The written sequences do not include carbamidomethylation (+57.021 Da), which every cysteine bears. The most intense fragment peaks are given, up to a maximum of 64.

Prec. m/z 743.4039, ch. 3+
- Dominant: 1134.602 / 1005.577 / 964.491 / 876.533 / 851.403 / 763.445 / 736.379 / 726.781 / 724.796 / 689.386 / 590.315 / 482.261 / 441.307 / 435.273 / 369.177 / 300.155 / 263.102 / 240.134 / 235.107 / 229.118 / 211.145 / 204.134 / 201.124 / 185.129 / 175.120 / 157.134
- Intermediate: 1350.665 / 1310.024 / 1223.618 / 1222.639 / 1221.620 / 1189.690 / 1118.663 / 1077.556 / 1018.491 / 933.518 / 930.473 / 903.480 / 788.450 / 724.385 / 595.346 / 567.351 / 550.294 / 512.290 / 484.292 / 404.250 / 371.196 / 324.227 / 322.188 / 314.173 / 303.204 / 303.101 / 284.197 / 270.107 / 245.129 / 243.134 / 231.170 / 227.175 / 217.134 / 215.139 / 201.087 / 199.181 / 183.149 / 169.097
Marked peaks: [(157.134, "a2"), (169.097, "int PA"), (175.120, "y1"), (185.129, "b2"), (199.181, "int LL-CO"), (201.087, "int AE"), (201.124, "int ID-CO"), (215.139, "int EL-CO"), (227.175, "int LL"), (229.118, "int ID"), (240.134, "int PAA"), (243.134, "int EL"), (284.197, "b3"), (314.173, "int AEL"), (322.188, "y2"), (369.177, "int PAAE"), (435.273, "y3"), (482.261, "int PAAEL"), (550.294, "y4"), (595.346, "int PAAELL"), (736.379, "y5"), (851.403, "y6"), (964.491, "y7"), (1077.556, "y8"), (1134.602, "y9"), (1221.620, "y10"), (1350.665, "y11")]
Rank 1: ALVPAAELLESGIIDWDLFR
Match probability: 0.99
Elemental formula: C104H162N24O30
Precursor mass error: +0.4 ppm
Intensity explained: 56%
Order not shown by the fragments: A1-L2, P4-L9
Further peaks fit a co-eluting peptide: DFIATLEAEAFDDVVGETVGK/3 at m/z 742.70, with y2 204.134, b2 263.102, y3 303.204, y4 404.250, y6 590.315, y7 689.386, y8 788.450, y9 903.480

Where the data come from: Sample species: Ovis aries. The sample: material: primary lymphatic muscle cells (cultured); medium: DMEM high glucose with 10% fetal bovine serum; pooling: cells pooled from three sheep by leg of origin. Protein digestion was performed with trypsin. Note that the instrument was Q Exactive.